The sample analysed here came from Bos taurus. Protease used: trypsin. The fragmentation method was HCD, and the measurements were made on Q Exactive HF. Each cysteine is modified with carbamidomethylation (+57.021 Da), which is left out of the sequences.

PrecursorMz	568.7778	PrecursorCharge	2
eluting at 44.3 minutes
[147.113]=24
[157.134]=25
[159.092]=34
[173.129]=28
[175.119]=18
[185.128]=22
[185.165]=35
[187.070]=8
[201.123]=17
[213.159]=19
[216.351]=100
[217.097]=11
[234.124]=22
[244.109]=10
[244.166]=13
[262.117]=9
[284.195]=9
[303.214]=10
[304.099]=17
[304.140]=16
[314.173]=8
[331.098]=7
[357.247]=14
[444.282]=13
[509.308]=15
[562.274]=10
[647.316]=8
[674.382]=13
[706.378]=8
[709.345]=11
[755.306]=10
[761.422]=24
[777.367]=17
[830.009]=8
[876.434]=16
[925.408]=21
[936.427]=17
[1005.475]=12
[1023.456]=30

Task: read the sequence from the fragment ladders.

The precursor is at m/z 568.7778, its charge is 2+, and its neutral mass is 1135.541 Da.

y ions: C-terminus first, starting mass water plus a proton (19.018):
y1 147.113: +128.095 = K
y3 357.247: +210.134 = a gap that fits L/I + P (order open)
y4 444.282: +87.035 = S
y6 706.378: +262.096 = a gap that fits D + F, or M + M (order open)
y8 936.427: +230.049 = a gap consistent with D + D
y9 1023.456: +87.029 = S
From the last y ion to the intact peptide (MH+): 113.09 = L/I

Combined: LS<230.049><262.096>S<210.134>K. These steps give only the mass of each gap. L is written for L/I.

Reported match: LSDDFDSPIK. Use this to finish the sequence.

DD accounts for the 230.049 gap (calc. 230.054).
FD accounts for the 262.096 gap (calc. 262.095).
PI accounts for the 210.134 gap (calc. 210.137).
Its calculated mass is 1135.540 Da, and the precursor gives 1135.541.

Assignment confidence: 99%
Ion assignments:
1023.456: y9
173.129: a2
147.113: y1
936.427: y8
201.123: b2
357.247: y3
444.282: y4
706.378: y6